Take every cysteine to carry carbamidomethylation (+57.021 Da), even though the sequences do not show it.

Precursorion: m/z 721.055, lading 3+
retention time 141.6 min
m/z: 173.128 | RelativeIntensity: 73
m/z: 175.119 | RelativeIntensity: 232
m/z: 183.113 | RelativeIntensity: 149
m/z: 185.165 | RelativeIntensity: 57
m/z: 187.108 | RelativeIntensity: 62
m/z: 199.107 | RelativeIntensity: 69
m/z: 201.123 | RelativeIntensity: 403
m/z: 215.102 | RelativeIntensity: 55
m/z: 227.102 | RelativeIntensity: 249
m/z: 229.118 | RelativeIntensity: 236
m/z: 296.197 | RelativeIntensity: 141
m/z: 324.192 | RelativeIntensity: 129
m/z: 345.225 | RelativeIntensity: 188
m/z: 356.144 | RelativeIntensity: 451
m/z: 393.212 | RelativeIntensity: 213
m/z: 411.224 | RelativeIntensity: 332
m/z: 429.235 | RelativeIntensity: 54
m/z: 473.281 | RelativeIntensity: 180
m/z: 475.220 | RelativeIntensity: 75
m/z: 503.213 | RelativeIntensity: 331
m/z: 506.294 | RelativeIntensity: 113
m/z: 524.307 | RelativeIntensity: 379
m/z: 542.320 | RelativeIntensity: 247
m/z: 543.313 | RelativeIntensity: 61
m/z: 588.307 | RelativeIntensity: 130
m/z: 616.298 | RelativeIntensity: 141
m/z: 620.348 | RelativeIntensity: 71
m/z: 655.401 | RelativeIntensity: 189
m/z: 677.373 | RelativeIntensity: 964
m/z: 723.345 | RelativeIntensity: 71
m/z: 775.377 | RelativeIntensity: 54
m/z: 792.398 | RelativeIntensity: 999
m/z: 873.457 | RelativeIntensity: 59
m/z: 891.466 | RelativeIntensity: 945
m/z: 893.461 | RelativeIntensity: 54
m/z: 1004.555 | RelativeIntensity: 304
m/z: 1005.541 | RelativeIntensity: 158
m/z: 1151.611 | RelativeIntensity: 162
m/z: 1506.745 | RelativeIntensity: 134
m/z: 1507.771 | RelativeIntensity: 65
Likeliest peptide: EVISLIPEEFIVDGFQGIR, 99%
Elemental formula: C100H157N23O30
Monoisotopic mass: 2160.1467 Da
Share of listed intensity explained: 85%
Backbone bonds with an ion: 13 of 18
Organism: Streptococcus mutans
Observed mass: 2160.143 Da
Residues whose order the peaks leave open: E1-V2, I3-S4, P7-E9, G17-I18
Identified fragments: y1+ (175.119), y3+ (345.225), y4+ (473.281), y5+ (620.348), y6+ (677.373), y7+ (792.398), y8+ (891.466), y9+ (1004.555), y10+ (1151.611), y13+ (1506.745), b2+ (229.118), b4+ (429.235), b5+ (542.320), b6+ (655.401), y7-NH3+ (775.377), y8-H2O+ (873.457), b3-H2O+ (324.192), b4-H2O+ (411.224), b5-H2O+ (524.307), a2+ (201.123), VD-CO internal (187.108), PE-CO internal (199.107), VD internal (215.102), PE internal (227.102), PEE internal (356.144), PEEF internal (503.213), PEEFI internal (616.298)

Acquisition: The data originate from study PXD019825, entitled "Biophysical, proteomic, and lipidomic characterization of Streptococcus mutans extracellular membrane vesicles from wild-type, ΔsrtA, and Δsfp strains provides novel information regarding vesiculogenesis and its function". Organism of origin: Streptococcus mutans serotype C. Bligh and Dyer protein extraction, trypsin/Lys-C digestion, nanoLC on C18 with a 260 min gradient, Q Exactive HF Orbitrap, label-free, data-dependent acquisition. Sample details: material: cytoplasmic membrane; medium: Terleckyj defined medium; genotype: srtA deletion. Protease for the digest: trypsin. Which instrument? Q Exactive HF.